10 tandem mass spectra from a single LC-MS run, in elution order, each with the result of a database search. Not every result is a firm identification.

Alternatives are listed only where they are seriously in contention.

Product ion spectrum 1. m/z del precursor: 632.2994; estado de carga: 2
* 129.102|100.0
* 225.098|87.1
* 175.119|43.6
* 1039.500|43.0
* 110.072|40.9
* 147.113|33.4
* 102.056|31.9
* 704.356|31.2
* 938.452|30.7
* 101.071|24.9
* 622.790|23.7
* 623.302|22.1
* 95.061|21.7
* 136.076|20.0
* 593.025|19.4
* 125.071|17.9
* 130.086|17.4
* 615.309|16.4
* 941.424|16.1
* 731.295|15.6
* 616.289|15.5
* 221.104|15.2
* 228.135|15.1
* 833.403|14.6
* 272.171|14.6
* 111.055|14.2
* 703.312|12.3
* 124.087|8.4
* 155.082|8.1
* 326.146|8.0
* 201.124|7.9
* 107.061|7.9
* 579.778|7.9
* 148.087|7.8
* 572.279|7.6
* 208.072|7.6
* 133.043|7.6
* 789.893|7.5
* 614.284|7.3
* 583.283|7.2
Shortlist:
* SHTSFGALC[Carbamidomethyl]QR (highly likely)
Modified residues: carbamidomethylation on C9 | Matched intensity: 38% | Cleavages seen: 4 of 10 | Protein's organism: Homo sapiens | Precursor neutral mass: 1262.584 Da
What each peak is: 101.071 Q immonium, 110.072 H immonium, 133.043 C(cam) immonium, 175.119 y1+, 225.098 b2+, 326.146 b3+, 579.778 y10-H2O++, 704.356 y6+, 938.452 y8+, 1039.500 y9+

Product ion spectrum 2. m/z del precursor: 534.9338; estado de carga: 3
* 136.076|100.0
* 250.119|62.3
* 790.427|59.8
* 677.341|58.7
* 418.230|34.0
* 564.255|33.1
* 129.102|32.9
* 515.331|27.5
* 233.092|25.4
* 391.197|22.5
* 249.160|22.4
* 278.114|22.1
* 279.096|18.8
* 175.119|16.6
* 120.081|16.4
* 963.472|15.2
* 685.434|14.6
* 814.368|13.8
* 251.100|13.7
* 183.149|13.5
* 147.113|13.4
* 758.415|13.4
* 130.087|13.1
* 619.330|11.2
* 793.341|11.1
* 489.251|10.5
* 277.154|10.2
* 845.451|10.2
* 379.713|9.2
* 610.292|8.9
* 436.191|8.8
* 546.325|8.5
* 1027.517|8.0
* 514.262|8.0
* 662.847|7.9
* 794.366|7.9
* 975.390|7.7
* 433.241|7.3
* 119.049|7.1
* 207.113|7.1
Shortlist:
* YDSPINSASHIPSSK (highly likely)
Modified residues: none | Matched intensity: 32% | Cleavages seen: 5 of 14 | Protein's organism: Homo sapiens | Precursor neutral mass: 1601.780 Da
What each peak is: 129.102 y1-H2O+, 130.087 y1-NH3+, 136.076 Y immonium, 147.113 y1+, 251.100 a2+, 279.096 b2+, 418.230 y4+, 514.262 y10++, 619.330 y12++, 662.847 y13++, 1027.517 y10+

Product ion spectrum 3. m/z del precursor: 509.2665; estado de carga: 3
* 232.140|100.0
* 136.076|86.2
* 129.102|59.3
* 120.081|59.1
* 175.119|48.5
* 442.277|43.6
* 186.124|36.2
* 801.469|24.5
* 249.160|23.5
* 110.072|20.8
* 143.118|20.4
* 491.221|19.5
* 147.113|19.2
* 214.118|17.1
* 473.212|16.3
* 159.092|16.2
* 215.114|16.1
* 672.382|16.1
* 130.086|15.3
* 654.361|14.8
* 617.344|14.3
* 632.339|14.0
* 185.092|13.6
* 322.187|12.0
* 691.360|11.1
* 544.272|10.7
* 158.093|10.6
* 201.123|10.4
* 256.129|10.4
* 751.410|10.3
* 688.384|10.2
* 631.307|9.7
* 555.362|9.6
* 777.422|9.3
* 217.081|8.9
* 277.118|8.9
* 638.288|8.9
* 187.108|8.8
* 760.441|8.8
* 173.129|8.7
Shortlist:
* LLQC[Carbamidomethyl]YPPPDPAVR (highly likely)
Modified residues: carbamidomethylation on C4 | Matched intensity: 24% | Cleavages seen: 4 of 12 | Precursor neutral mass: 1524.778 Da
What each peak is: 136.076 Y immonium, 158.093 y1-NH3+, 175.119 y1+, 442.277 y4+, 654.361 y6+, 751.410 y7+

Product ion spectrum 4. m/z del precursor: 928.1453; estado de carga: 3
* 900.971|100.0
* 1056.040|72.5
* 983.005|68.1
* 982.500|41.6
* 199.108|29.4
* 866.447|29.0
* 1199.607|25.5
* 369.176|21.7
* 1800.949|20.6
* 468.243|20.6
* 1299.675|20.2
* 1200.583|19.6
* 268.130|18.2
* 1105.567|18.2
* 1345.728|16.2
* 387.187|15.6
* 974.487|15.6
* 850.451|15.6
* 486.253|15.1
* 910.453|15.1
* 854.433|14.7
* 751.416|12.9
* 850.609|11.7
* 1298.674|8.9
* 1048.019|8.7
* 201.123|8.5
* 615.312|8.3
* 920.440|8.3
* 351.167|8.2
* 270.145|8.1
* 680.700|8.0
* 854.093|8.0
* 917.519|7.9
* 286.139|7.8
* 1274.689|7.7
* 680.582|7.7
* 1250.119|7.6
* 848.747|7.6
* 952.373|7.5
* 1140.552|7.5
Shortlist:
* SVPTSTVFYPSDGVATEKAVELAANTK (highly likely)
Modified residues: none | Matched intensity: 55% | Cleavages seen: 9 of 26 | Protein's organism: Homo sapiens | Precursor neutral mass: 2781.414 Da
What each peak is: 199.108 internal PT, 201.123 internal TV, 268.130 internal PTS-H2O, 286.139 internal PTS, 387.187 internal PTST, 486.253 internal PTSTV, 751.416 y15++, 900.971 y18++, 982.500 b9+, 1056.040 y20++, 1105.567 y21++, 1199.607 y23++, 1250.119 y24++, 1274.689 y12+, 1298.674 y25++, 1345.728 y13+, 1800.949 y18+

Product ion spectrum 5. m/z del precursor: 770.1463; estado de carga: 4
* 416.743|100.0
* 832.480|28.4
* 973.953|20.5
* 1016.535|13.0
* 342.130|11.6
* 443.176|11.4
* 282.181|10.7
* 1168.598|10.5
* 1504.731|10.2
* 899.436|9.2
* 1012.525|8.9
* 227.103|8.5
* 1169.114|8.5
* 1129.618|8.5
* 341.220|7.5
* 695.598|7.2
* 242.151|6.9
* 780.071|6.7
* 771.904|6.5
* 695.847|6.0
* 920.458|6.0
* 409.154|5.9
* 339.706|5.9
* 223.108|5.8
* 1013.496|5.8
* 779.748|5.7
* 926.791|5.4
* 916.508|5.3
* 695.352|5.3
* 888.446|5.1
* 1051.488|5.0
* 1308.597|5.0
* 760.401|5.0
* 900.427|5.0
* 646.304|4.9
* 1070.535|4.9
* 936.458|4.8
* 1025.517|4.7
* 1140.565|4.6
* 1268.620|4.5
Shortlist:
* VTVPEDTPVGAELLHVEASDADPGPHGLVR (about even)
Precursor neutral mass: 3076.556 Da
What each peak is: 227.103 internal PE, 282.181 b3-H2O+, 339.706 y6++, 342.130 internal PED, 416.743 y8++, 443.176 internal PEDT, 832.480 y8+, 920.458 b9-H2O+, 926.791 y27+++, 1070.535 y21++, 1168.598 y23++

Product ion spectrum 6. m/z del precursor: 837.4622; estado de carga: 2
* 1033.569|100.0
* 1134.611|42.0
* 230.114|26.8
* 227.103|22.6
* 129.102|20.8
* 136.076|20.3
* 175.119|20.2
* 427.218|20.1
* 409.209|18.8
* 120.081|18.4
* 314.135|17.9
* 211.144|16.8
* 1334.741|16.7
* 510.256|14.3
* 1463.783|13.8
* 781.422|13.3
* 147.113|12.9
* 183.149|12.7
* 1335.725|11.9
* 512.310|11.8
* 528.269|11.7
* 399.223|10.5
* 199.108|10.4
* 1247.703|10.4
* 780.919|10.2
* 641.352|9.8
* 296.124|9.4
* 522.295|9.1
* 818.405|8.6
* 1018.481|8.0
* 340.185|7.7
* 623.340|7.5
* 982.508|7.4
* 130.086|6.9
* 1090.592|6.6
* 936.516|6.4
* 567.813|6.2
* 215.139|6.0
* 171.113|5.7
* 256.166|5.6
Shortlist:
* IPESITPGTTFLIER (almost certain)
Modified residues: none | Matched intensity: 74% | Cleavages seen: 8 of 14 | Protein's organism: Homo sapiens | Precursor neutral mass: 1672.910 Da
What each peak is: 120.081 F immonium, 171.113 internal TP-CO, 175.119 y1+, 183.149 a2+, 199.108 internal TP, 211.144 b2+, 215.139 internal IT, 227.103 internal PE, 296.124 internal PES-H2O, 314.135 internal PES, 340.185 b3+, 399.223 a4+, 409.209 b4-H2O+, 427.218 b4+, 522.295 b5-H2O+, 528.269 internal PESIT, 567.813 y10++, 623.340 b6-H2O+, 641.352 b6+, 780.919 y14++, 781.422 y14++ isotope, 936.516 y8+, 1033.569 y9+, 1134.611 y10+, 1247.703 y11+, 1334.741 y12+, 1463.783 y13+

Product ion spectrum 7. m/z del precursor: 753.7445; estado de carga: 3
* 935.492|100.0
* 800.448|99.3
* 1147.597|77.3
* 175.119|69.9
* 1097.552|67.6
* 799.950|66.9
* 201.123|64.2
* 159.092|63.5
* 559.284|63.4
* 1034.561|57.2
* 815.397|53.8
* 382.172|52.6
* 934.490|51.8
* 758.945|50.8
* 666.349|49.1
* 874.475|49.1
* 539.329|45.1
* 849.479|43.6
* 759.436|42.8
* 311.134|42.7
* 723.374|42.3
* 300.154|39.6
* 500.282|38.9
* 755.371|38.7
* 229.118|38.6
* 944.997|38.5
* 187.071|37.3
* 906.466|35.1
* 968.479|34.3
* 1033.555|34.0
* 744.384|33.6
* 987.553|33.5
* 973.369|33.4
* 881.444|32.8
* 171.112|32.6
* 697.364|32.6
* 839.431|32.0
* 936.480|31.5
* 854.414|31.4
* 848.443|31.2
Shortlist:
* QAGAAYVPELTQQFPLKLER (about even)
Precursor neutral mass: 2258.212 Da
What each peak is: 175.119 y1+, 311.134 b4-NH3+, 382.172 b5-NH3+, 799.950 y13++, 800.448 y13++ isotope, 849.479 y14++, 1034.561 b19-NH3++

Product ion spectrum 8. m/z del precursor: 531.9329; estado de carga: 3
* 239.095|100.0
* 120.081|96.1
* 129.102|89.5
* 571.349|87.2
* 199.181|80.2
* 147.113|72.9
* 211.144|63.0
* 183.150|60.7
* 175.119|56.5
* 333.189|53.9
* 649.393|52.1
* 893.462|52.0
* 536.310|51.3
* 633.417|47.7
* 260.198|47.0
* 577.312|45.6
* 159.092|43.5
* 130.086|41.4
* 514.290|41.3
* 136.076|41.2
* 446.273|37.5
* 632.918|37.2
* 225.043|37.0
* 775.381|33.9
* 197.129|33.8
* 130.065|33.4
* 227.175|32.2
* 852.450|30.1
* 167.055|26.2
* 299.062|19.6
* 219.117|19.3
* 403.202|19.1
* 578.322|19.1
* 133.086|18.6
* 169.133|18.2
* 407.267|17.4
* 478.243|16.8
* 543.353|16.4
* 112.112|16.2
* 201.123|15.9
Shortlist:
* M[Oxidation]VGVPAALDM[Oxidation]MLTGR (highly likely)
Modified residues: oxidation on M1 and oxidation on M10 | Matched intensity: 15% | Cleavages seen: 5 of 14 | Protein's organism: Homo sapiens | Precursor neutral mass: 1592.777 Da
What each peak is: 175.119 y1+, 219.117 a2+, 333.189 y3+, 403.202 b4+, 446.273 y4+, 577.312 y5+, 775.381 y7-CH4SO+
Likely interfering peptide: KIESLMDEIEFLK, 3+, precursor 532.29. Ions: 147.113 y1+, 260.198 y2+, 407.267 y3+, 536.310 y4+, 571.349 b5+, 649.393 y5+, 893.462 y7+

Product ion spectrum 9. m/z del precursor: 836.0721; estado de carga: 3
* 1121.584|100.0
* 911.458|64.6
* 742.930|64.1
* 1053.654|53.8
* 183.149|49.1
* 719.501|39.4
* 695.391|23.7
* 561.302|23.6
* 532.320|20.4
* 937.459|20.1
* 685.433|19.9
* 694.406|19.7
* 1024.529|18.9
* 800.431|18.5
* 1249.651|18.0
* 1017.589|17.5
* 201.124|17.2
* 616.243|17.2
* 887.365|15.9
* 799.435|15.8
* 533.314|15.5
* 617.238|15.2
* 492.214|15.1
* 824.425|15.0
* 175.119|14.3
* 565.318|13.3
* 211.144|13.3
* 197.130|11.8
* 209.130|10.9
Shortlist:
* NTFEVFPM[Oxidation]TSSGAPISEYPFIR (highly likely)
Modified residues: oxidation on M8 | Matched intensity: 52% | Cleavages seen: 9 of 21 | Precursor neutral mass: 2505.194 Da
What each peak is: 175.119 y1+, 183.149 internal PI-CO, 201.124 internal IS, 211.144 internal PI, 492.214 b4+, 532.320 y4+, 561.302 y9++, 695.391 y5+, 824.425 y6+, 911.458 y7+, 1024.529 y8+, 1121.584 y9+, 1249.651 y11+

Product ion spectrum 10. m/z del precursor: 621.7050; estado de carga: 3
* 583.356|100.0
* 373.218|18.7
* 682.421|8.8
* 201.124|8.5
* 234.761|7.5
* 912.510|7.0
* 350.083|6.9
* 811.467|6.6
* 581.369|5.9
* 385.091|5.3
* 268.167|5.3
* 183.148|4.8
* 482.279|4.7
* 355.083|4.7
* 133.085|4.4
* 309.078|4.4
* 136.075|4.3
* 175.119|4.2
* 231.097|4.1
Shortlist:
* LSPAVLLSGLTEVPIPTR (highly likely)
Modified residues: none | Matched intensity: 78% | Cleavages seen: 8 of 17 | Precursor neutral mass: 1862.093 Da
What each peak is: 175.119 y1+, 201.124 b2+, 231.097 internal TE, 268.167 internal PAV, 373.218 y3+, 581.369 b6+, 583.356 y5+, 682.421 y6+, 811.467 y7+, 912.510 y8+

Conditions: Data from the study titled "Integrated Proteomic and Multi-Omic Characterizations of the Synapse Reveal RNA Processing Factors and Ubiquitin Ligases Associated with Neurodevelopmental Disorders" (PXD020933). Species listed for the study: Homo sapiens and Mus musculus. Conditions of this sample: strain: hiPSC-derived induced neurons; material: induced neurons; time: 3 weeks; extract: postsynaptic density fraction. Proteins were subjected to digestion with trypsin. Precursors were fragmented using HCD; instrument: Q Exactive.